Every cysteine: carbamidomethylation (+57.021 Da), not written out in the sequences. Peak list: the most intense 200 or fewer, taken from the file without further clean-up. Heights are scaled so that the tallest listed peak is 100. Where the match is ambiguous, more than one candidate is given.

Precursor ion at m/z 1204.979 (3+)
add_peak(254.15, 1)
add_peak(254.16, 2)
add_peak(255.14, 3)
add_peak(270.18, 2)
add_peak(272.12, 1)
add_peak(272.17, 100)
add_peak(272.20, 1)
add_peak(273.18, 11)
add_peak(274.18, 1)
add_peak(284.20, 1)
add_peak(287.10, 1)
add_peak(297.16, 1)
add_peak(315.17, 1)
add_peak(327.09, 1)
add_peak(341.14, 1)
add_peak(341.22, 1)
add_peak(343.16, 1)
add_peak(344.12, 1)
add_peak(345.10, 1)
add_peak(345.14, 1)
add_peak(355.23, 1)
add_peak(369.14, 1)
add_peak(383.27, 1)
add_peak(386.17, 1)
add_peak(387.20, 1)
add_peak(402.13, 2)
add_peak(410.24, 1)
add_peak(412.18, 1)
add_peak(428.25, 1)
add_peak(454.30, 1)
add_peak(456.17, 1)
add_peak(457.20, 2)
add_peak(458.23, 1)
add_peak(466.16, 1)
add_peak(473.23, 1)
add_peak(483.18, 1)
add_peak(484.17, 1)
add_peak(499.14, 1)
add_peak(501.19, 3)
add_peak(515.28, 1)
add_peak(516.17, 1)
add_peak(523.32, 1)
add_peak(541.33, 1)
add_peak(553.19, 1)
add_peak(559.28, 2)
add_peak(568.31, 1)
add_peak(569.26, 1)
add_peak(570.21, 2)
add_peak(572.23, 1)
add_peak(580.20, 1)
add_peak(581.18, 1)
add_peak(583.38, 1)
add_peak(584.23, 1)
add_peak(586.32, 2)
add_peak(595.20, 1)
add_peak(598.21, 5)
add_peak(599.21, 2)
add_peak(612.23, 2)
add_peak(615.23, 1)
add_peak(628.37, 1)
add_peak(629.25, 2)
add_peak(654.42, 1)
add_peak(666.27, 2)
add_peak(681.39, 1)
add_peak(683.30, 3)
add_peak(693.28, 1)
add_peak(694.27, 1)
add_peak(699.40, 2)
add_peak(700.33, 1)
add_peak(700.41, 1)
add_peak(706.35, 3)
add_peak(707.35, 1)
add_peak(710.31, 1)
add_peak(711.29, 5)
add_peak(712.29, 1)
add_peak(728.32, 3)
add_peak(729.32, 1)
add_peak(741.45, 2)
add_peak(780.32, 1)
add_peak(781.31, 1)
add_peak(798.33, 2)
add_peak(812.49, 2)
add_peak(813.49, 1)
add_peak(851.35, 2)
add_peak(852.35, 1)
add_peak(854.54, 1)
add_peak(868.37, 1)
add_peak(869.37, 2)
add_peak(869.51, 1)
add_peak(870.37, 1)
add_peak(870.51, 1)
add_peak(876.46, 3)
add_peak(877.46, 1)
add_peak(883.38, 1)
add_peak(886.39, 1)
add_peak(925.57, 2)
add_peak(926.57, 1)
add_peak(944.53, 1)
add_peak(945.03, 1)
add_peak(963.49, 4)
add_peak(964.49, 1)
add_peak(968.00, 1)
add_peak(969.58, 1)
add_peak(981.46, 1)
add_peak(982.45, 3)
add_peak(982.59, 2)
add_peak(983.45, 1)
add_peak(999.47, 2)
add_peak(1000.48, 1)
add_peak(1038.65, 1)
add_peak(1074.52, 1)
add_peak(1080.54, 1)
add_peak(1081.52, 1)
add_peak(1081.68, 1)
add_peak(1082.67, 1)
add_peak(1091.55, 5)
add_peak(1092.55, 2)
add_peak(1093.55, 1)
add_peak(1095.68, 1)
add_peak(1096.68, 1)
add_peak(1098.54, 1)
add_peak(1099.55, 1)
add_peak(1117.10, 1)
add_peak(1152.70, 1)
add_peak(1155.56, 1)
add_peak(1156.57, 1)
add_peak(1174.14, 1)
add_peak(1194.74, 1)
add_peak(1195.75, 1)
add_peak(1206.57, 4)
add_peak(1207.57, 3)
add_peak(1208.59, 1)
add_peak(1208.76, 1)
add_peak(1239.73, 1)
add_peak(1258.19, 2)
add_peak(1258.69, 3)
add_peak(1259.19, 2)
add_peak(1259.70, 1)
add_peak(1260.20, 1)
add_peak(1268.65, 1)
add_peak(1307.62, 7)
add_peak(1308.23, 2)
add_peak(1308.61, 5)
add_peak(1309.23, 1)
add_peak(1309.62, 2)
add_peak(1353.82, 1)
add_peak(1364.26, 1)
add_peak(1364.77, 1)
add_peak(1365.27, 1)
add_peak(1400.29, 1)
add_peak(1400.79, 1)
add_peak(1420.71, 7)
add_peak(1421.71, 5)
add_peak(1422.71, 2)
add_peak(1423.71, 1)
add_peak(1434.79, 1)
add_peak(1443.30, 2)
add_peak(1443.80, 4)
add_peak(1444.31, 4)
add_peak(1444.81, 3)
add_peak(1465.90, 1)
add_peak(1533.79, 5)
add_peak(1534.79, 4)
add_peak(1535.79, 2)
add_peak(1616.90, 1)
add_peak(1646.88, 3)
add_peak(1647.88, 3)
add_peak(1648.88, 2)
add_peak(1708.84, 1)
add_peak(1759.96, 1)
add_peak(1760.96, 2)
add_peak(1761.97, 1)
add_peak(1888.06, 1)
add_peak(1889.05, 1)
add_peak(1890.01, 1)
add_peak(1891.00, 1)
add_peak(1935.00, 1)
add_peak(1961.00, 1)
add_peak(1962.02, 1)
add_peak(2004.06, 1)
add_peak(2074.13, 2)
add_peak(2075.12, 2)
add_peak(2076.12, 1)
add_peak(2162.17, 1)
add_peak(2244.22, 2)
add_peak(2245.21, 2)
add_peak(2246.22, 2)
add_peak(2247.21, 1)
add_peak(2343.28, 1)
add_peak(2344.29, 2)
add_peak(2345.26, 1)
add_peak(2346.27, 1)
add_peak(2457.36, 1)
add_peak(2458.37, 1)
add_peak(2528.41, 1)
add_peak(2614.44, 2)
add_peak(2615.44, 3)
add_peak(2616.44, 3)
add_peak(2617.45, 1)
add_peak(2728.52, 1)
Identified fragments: {"272.17": "y2", "273.18": "y2 iso1", "1307.62": "y12", "1420.71": "y13", "598.21": "b6-17", "1308.61": "y12 iso1", "1533.79": "y14", "1091.55": "y10", "711.29": "b7-17", "1421.71": "y13 iso1", "1444.31": "y28^2 iso2", "1534.79": "y14 iso1", "1443.80": "y28^2 iso1", "963.49": "y9", "2615.44": "y25 iso1", "1647.88": "y15 iso1", "501.19": "b5", "1646.88": "y15", "1258.69": "y24^2 iso1", "706.35": "y6", "876.46": "y8", "2616.44": "y25 iso2", "1444.81": "y28^2 iso3", "255.14": "y2-17", "982.45": "b10-17", "728.32": "b7", "1422.71": "y13 iso2", "1259.19": "y24^2 iso2", "1092.55": "y10 iso1", "559.28": "y5", "1443.30": "y28^2", "402.13": "GDND internal", "999.47": "b10", "2614.44": "y25", "1258.19": "y24^2", "869.37": "b9-17", "1535.79": "y14 iso2", "1309.62": "y12 iso2", "2075.12": "y19 iso1", "254.16": "y2-18", "270.18": "LVG internal", "599.21": "b6-17 iso1", "1648.88": "y15 iso2", "2074.13": "y19", "457.20": "NDNL internal", "798.33": "b8-17", "1760.96": "y16 iso1", "386.17": "b4", "964.49": "y9 iso1", "1098.54": "b11", "284.20": "ALV internal", "868.37": "b9-18", "484.17": "b5-17", "344.12": "NDN internal", "1759.96": "y16", "886.39": "b9", "272.12": "b3", "877.46": "y8 iso1", "712.29": "b7-17 iso1", "1074.52": "y10-17", "1000.48": "b10 iso1", "1259.70": "y24^2 iso3", "615.23": "b6", "707.35": "y6 iso1", "428.25": "ADKL internal", "2345.26": "y22", "2346.27": "y22 iso1", "355.23": "GILA internal", "1888.06": "y17", "2076.12": "y19 iso2", "1093.55": "y10 iso2", "1761.97": "y16 iso2", "345.14": "TDQ internal", "343.16": "DNL internal", "981.46": "b10-18", "2617.45": "y25 iso3", "729.32": "b7 iso1", "1081.52": "b11-17", "983.45": "b10-17 iso1", "287.10": "GDN internal", "1364.26": "y26^2", "345.10": "DND internal", "1434.79": "y28-17^2", "1080.54": "b11-18", "870.37": "b9-17 iso1", "945.03": "y17^2 iso1", "1708.84": "b18-17", "383.27": "LVGI internal", "1155.56": "b12", "700.33": "a7", "483.18": "b5-18", "369.14": "b4-17", "1423.71": "y13 iso3", "1099.55": "b11 iso1", "274.18": "y2 iso2", "1156.57": "b12 iso1", "387.20": "y3", "710.31": "b7-18", "297.16": "NLS-18 internal", "315.17": "NLS internal", "1268.65": "b13", "341.22": "ALVG internal", "944.53": "y17^2"}
Best match: VGDNDNLSALVGILASADKLLLLTDQSGLFTADPR
Certainty: 99%
Modifications: none
Monoisotopic mass: 3611.9047 Da
Explained intensity: 72%
Bond coverage: 24 of 34
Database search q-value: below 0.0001
Source protein: Glutamate 5-kinase (proB, B6EIF1)
Protein's organism: Aliivibrio salmonicida
Precursor neutral mass: 3611.915 Da

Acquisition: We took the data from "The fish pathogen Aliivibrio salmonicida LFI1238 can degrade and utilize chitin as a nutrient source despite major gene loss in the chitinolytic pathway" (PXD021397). Organism(s): Aliivibrio salmonicida LFI1238. The sample: strain: LFI1238; medium: minimal medium with 1% beta-chitin as sole carbon source; time: mid-exponential phase. Proteolysis: trypsin. Mass spectrometer Q Exactive, fragmentation HCD.